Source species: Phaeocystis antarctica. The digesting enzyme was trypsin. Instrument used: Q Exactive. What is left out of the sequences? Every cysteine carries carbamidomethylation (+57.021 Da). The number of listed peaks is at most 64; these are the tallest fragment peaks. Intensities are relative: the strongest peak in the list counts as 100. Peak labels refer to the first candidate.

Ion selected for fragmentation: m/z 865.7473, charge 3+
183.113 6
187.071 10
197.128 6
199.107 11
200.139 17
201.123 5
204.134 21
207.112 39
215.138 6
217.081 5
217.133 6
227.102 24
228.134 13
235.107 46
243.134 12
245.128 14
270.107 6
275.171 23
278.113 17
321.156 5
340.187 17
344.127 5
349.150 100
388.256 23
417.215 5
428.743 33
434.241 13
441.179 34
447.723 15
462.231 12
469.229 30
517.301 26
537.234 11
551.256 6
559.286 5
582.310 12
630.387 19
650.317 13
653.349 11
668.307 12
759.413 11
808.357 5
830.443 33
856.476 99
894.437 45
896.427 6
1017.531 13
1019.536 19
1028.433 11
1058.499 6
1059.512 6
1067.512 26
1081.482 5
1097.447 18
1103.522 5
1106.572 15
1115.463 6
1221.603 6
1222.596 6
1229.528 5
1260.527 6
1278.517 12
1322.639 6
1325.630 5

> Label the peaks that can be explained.
204.13 y2 +GK, 275.17 y3 +A, 388.26 y4 +L, 517.30 y5 +E, 630.39 y6 +I, 856.48 y8 +PE, 428.74 y8++, 1019.54 y9 +Y, 1106.57 y10 +S, 1221.60 y11 +D, 1322.64 y12 +T, 1067.51 y20++, 235.11 b2 +AY, 349.15 b3 +N, 462.23 b4 +L, 559.29 b5 +P, 896.43 y17-NH3++, 1058.50 y20-H2O++, 207.11 a2, 321.16 a3, 434.24 a4, 199.11 internal PE-CO, 200.14 internal NL-CO, 215.14 internal EI-CO, 217.08 internal TD, 227.10 internal PE, 228.13 internal NL, 243.13 internal EI, 278.11 internal YN, 340.19 internal PEI, 344.13 internal PMD, 441.18 internal PPMD, 469.23 internal PEIE, 582.31 internal PEIEL, 653.35 internal PEIELA, 668.31 internal PPMDLN, 1222.60 y11 M+1

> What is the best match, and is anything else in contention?
  AYNLPPMDLNGSTDSYPEIELAGK (prob. 99%)

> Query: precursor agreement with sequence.
m/z (calc) = 865.7476; error = -0.4 ppm.

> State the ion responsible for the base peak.
Ion: b3. m/z: 349.150. Corresponds to the first 3 residues (AYN), charge 1+.

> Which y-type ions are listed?
y2, y3, y4, y5, y6, y8, y9, y10, y11, y12 and y20.

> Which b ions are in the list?
b2, b3, b4 and b5.